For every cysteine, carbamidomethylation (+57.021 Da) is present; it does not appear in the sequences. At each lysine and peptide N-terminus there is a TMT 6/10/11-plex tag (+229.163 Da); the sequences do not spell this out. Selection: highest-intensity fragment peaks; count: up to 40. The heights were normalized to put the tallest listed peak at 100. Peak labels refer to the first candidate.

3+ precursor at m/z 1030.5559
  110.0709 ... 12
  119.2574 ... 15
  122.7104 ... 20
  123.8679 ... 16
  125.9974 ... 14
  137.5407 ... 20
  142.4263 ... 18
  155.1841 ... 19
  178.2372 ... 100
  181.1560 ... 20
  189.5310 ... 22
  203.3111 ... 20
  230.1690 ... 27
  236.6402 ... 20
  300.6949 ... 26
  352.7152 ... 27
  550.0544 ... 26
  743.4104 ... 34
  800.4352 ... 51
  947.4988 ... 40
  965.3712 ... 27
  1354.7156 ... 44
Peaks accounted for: 110.0709 [H immonium], 230.1690 [cleaved tag], 800.4352 [b5], 947.4988 [b6], 1354.7156 [y12]
Suggested sequence: ELQEAFPEAPAPLLPHITATSMLEVR
Confidence in the match: 0.60

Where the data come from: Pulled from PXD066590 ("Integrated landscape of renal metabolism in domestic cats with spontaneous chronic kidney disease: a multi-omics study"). Species of origin: Felis catus. The peptides come from proteins digested with trypsin. Instrument of acquisition: Orbitrap Fusion Lumos.